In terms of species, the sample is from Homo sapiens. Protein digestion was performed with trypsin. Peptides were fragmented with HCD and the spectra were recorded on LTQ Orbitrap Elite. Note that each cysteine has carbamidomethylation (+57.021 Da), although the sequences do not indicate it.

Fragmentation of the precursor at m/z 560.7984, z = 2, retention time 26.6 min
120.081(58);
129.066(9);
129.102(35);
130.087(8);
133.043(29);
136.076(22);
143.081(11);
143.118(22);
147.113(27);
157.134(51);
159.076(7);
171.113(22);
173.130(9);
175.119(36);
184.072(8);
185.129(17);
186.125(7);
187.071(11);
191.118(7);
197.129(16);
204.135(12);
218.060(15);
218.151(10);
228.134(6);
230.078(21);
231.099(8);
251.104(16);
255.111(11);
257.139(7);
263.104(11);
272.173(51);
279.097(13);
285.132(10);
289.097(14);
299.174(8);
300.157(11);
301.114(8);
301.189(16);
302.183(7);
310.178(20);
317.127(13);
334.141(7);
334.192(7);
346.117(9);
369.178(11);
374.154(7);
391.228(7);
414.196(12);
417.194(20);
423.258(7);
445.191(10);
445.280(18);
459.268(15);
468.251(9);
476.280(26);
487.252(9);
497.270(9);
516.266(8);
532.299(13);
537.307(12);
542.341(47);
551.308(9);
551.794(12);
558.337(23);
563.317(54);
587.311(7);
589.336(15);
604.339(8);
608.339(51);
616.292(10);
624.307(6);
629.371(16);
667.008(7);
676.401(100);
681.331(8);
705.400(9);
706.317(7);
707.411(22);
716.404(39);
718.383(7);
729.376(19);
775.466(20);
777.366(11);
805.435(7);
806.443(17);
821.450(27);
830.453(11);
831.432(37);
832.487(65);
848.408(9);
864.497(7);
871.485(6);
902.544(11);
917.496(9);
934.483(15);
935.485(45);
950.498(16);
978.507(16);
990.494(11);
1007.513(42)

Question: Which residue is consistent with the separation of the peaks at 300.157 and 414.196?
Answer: The step is 114.039; asparagine (N) has residue mass 114.043 and matches it.

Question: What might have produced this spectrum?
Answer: {"LGENVANIYK": "90%"}

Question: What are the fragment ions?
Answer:
- y(1), 147.113
- y(2), 310.178
- y(3), 423.258
- y(4), 537.307
- y(5), 608.339
- y(6), 707.411
- y(7), 821.450
- y(8), 950.498
- y(9), 1007.513
- b(2), 171.113
- b(3), 300.157
- b(4), 414.196
- y(1)-H2O, 129.102
- y(1)-NH3, 130.087
- y(9)-NH3, 990.494
- b(7)-NH3, 681.331
- a(2), 143.118
- parent-H2O++, 551.794
- Y immonium, 136.076

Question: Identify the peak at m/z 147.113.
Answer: At m/z 147.113: y(1), corresponding to the last residue (K), charge 1+.

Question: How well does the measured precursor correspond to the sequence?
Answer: theoretical_mz=560.8035; error=-9.1 ppm.